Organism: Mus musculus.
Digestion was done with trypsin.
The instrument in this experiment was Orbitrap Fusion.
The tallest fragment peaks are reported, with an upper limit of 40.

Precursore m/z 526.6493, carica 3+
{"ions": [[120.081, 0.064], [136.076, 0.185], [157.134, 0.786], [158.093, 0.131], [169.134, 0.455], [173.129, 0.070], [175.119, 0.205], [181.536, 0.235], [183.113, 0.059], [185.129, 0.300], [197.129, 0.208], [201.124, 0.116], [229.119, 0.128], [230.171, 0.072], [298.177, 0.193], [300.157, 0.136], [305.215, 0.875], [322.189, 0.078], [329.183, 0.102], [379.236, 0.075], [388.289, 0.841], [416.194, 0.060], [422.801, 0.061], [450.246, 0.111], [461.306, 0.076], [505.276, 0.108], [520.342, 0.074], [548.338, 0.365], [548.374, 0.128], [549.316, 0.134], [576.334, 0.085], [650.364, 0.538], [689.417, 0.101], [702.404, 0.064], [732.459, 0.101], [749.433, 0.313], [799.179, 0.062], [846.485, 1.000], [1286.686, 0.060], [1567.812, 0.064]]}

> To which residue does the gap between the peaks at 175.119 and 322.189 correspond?
The residue mass of phenylalanine (F) is 147.068, which matches the gap of 147.070.

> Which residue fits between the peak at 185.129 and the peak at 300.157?
gap=115.028; residue=aspartate (D); residue mass=115.027

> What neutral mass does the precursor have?
Mass (neutral) 1576.926 Da, computed as (m/z − 1.00728) × 3.

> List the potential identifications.
ALDK[TMTpro]PVTVQFR
ID confidence: 0.99

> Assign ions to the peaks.
175.119 y1 | 322.189 y2 | 450.246 y3 | 549.316 y4 | 650.364 y5 | 749.433 y6 | 846.485 y7 | 185.129 b2 | 300.157 b3 | 732.459 b4 | 158.093 y1-NH3 | 157.134 a2 | 169.134 internal-PV-CO | 173.129 internal-VT-CO | 183.113 internal-VT-H2O | 197.129 internal-PV | 201.124 internal-VT | 229.119 internal-LD | 298.177 internal-PVT | 329.183 internal-TVQ | 520.342 internal-DK[TMTpro]-CO | 548.338 internal-DK[TMTpro] | 120.081 Imm-F | 305.215 tag ion

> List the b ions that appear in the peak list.
b2, b3 and b4.